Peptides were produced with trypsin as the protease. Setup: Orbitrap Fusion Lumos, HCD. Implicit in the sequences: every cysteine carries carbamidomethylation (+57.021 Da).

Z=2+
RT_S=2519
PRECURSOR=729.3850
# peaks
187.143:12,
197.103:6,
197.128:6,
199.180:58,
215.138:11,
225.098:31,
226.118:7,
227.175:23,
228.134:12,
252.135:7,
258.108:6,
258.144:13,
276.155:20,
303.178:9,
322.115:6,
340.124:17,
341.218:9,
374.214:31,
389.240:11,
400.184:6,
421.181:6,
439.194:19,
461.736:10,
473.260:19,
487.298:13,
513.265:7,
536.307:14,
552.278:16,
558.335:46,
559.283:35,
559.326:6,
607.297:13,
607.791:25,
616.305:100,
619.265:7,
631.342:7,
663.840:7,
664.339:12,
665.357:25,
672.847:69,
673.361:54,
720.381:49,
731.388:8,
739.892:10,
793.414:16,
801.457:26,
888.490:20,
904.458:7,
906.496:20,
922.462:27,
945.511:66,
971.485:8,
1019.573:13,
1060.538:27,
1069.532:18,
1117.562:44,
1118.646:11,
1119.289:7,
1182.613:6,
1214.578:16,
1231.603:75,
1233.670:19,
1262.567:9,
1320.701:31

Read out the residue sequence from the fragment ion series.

The neutral mass of the precursor (m/z 729.3850, 2+) is 1456.755 Da.

y ladder, starting at 19.018 for water plus a proton, read from the C-terminus:
y2 276.155: +257.137 = tentatively E + K, or R + T, order unknown
y3 389.240: +113.085 = L/I
y4 536.307: +147.067 = F
y ion 906.496: +370.189 = an open gap
y ion 1019.573: +113.077 = L/I
y ion 1118.646: +99.073 = V
y ion 1233.670: +115.024 = D
y ion 1320.701: +87.031 = S
From the final y ion to the full peptide (MH+): 137.06 = H

b series | from N-terminus | start H+ (1.007):
b2 225.098: +224.091 = tentatively H + S, order unknown
b3 340.124: +115.026 = D
b4 439.194: +99.070 = V
b5 552.278: +113.084 = L/I
b6 665.357: +113.079 = L/I
b7 793.414: +128.057 = Q
b8 922.462: +129.048 = E
b9 1069.532: +147.070 = F
b10 1182.613: +113.081 = L/I
Whole peptide (MH+, less water) minus the last b ion: 257.14 = tentatively E + K, or R + T, order unknown

Combined: HSDVLLQEFL(257.137 Da). These steps give only the mass of each gap. L is written for L/I.

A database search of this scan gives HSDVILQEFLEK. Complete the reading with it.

257.137 = EK (calculated 257.138)
The peptide's calculated mass is 1456.756 Da.

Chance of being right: 99%
Fragment annotation: 276.16 y2, 389.24 y3, 536.31 y4, 906.50 y7, 1019.57 y8, 1118.65 y9, 1233.67 y10, 1320.70 y11, 225.10 b2, 340.12 b3, 439.19 b4, 552.28 b5, 665.36 b6, 793.41 b7, 922.46 b8, 461.74 b8(2+), 1069.53 b9, 1182.61 b10, 258.14 y2-18, 888.49 y7-18, 322.12 b3-18, 421.18 b4-18, 904.46 b8-18, 197.10 a2, 720.38 p-18(2+)